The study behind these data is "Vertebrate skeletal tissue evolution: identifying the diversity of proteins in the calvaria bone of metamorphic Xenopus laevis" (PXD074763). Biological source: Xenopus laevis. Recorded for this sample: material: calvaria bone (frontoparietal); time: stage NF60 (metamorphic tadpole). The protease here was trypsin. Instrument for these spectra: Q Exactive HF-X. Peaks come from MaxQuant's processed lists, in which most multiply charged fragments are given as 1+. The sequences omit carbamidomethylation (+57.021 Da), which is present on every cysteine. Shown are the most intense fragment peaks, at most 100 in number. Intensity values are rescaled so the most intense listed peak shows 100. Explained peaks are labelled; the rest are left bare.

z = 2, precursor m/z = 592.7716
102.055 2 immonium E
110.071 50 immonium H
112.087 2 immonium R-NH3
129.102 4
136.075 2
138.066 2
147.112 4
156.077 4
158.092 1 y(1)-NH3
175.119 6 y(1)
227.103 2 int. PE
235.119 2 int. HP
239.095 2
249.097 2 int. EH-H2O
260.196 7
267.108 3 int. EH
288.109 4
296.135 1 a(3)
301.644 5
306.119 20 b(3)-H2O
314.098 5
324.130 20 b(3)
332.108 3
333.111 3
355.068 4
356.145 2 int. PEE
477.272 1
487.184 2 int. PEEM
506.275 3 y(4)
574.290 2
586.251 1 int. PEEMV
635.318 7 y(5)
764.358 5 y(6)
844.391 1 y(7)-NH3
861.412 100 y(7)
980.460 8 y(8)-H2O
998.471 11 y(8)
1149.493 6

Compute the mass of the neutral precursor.
1183.529 Da, calculated as (m/z − 1.00728) × 2.

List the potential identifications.
GEHPEEMVTR, probability 99%